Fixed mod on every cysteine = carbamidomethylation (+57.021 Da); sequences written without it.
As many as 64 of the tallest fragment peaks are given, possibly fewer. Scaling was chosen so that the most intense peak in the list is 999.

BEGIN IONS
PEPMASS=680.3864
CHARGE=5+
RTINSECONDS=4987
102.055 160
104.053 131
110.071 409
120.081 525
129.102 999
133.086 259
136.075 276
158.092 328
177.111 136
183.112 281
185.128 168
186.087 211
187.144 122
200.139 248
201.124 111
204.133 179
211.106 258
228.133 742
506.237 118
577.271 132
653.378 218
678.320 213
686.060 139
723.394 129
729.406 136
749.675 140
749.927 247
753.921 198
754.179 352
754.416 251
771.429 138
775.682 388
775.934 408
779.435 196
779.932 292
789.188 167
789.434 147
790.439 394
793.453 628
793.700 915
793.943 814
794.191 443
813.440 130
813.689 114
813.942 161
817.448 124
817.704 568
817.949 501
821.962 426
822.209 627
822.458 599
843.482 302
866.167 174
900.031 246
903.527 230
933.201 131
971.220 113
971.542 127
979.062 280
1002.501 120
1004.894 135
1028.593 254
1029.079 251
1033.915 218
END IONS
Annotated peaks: 110.071 = Imm-H; 129.102 = y1-H2O; 136.075 = Imm-Y; 200.139 = a2; 204.133 = y2; 211.106 = b2-NH3; 228.133 = b2; 686.060 = y18^3; 779.435 = y13^2; 779.932 = y13^2 13C; 790.439 = y7; 843.482 = y14^2; 866.167 = y23^3; 900.031 = y15^2; 903.527 = y8; 971.220 = y26^3; 979.062 = y17^2; 1004.894 = y27^3; 1028.593 = y18^2; 1033.915 = y28^3
Best hit: INASTDSLAKDLIVSALKLIQYHLTQQTKGK (fairly confident, 90%)
Calculated mass: 3396.8981 Da
Matched intensity: 33%
Cleavages seen: 13 of 30
Protein match: A-kinase anchor protein 4 (AKAP4, Q5JQC9)
Position in protein: 533-563
Species: Homo sapiens

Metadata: Biological source: Homo sapiens. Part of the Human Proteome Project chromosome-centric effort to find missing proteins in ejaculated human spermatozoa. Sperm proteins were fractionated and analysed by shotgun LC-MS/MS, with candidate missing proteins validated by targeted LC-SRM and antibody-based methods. Protein digestion was performed with trypsin. The spectra were recorded with HCD fragmentation.